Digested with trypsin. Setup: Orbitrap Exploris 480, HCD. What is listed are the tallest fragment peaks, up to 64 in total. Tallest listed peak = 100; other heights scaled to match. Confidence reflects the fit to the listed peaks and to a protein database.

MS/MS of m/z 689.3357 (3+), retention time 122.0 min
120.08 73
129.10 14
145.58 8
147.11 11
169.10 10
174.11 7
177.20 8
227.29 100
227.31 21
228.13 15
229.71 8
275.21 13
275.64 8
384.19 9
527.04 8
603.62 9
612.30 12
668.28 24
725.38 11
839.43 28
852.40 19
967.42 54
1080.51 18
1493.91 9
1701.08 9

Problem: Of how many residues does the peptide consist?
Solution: Peptide length = 18 residues.

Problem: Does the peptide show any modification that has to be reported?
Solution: Yes, modified as follows: methylthio (MMTS) blocking on C14.

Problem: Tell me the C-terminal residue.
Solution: Lysine, i.e. K.

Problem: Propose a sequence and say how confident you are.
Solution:
  APSQEVLNFLDALC(+45.99)EDKK (0.99)

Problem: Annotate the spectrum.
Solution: F immonium (120.08), y1-H2O (129.10), y1 (147.11), b2 (169.10), a3 (228.13), y2 (275.21), b4 (384.19), b6 (612.30), y5 (668.28), b7 (725.38), b8 (839.43), y7 (852.40), y8 (967.42), y9 (1080.51)